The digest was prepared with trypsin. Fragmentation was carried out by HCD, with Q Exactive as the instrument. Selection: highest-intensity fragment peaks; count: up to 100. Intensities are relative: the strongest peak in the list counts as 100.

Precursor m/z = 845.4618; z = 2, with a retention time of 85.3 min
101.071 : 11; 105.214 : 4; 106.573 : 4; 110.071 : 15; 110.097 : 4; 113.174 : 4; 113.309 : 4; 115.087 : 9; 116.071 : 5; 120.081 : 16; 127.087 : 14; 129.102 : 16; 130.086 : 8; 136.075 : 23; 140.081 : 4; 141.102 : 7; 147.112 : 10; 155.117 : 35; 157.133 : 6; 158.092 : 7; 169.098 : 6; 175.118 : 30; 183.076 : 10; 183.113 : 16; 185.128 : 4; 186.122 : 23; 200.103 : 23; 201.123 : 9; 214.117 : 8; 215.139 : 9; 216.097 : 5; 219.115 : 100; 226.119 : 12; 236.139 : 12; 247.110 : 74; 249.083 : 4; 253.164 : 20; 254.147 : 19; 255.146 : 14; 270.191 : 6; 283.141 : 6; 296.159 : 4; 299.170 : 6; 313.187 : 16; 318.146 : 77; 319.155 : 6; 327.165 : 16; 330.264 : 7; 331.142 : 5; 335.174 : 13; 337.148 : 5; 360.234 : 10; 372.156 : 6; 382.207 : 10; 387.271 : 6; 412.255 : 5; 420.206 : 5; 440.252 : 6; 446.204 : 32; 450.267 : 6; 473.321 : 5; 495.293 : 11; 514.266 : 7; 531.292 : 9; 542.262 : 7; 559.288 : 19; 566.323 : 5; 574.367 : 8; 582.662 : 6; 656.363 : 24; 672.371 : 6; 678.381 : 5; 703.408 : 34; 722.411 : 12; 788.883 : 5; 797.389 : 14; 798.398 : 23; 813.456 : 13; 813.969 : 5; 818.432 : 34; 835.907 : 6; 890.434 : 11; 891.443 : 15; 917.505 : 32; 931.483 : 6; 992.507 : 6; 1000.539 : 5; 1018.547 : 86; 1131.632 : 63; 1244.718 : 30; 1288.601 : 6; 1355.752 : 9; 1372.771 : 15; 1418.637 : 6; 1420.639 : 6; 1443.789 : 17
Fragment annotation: {"y1": 175.118, "y3": 360.234, "y4": 473.321, "y5": 574.367, "y6": 703.408, "y7": 818.432, "y8": 917.505, "y9": 1018.547, "y10": 1131.632, "y10(2+)": 566.323, "y11": 1244.718, "y12": 1372.771, "y13(2+)": 722.411, "b2": 247.110, "b3": 318.146, "b4": 446.204, "b5": 559.288, "b6": 672.371, "y1-17": 158.092, "y9-18": 1000.539, "y12-17": 1355.752, "y12-17(2+)": 678.381, "b2-64": 183.113, "b3-64": 254.147, "b4-64": 382.207, "b5-64": 495.293, "b5-17": 542.262, "a2": 219.115, "a5": 531.292, "parent-64(2+)": 813.456, "int(GK)": 186.122, "int(AQ)": 200.103, "int(TV)": 201.123, "int(LT)": 215.139, "int(VAQ)": 299.170, "int(AQL)": 313.187, "int(VAQL)": 412.255, "imm Q": 101.071}
Peptide: M[Oxidation]VAQLLTVDETLGKR
Conf.: confident, 99%
Modified residues: oxidation on M1
Elemental formula: C72H128N20O24S
Calculated monoisotopic mass: 1688.9131 Da
Precursor mass error: -2.4 ppm
Neutral mass: 1688.909 Da